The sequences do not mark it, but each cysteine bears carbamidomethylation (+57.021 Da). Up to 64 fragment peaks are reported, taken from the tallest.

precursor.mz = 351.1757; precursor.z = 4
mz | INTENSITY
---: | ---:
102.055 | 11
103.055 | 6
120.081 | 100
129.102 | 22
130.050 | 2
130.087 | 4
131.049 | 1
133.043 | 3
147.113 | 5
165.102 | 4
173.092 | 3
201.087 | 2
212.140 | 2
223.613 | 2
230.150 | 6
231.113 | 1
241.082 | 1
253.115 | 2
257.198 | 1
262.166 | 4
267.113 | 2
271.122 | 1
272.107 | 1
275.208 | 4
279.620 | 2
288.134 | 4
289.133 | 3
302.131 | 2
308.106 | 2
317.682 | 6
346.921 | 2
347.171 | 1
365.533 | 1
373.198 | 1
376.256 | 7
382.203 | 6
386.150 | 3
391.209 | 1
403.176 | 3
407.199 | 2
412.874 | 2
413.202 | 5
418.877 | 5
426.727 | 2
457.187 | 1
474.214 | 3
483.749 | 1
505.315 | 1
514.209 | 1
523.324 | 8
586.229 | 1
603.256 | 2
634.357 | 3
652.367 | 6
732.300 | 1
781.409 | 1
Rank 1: FCKNAEEFTKK
Probability: 0.99
Close rivals: none found
Modifications: only the fixed ones
Chemical formula: C62H96N16O19S
Precursor error: -1.5 ppm
Intensity explained: 83%
Bonds covered: 10 of 10
Order not shown by the fragments: none
Marked peaks: 102.055 [imm E]; 120.081 [imm F]; 129.102 [y1-H2O]; 130.087 [y1-NH3]; 133.043 [imm C(cam)]; 147.113 [y1]; 173.092 [internal AE-CO]; 201.087 [internal AE]; 212.140 [internal TK-H2O]; 230.150 [internal TK]; 257.198 [y2-H2O]; 262.166 [y4^2+]; 267.113 [b4-NH3^2+]; 275.208 [y2]; 289.133 [internal CK]; 308.106 [b2]; 317.682 [y5-H2O^2+]; 346.921 [precursor-NH3^4+]; 347.171 [precursor-NH3^4+ isotope]; 365.533 [y9^3+]; 376.256 [y3]; 382.203 [y6-H2O^2+]; 391.209 [y6^2+]; 403.176 [internal CKN]; 418.877 [y10^3+]; 426.727 [y7^2+]; 474.214 [internal CKNA]; 483.749 [y8^2+]; 505.315 [y4-H2O]; 523.324 [y4]; 634.357 [y5-H2O]; 652.367 [y5]; 781.409 [y6]

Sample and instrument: Sampled organism(s): Homo sapiens. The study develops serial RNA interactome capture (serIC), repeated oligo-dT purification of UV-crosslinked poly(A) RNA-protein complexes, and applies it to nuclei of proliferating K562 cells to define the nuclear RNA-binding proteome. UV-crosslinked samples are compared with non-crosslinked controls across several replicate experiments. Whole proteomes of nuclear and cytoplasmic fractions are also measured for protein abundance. enzyme=trypsin. Fragmented by HCD.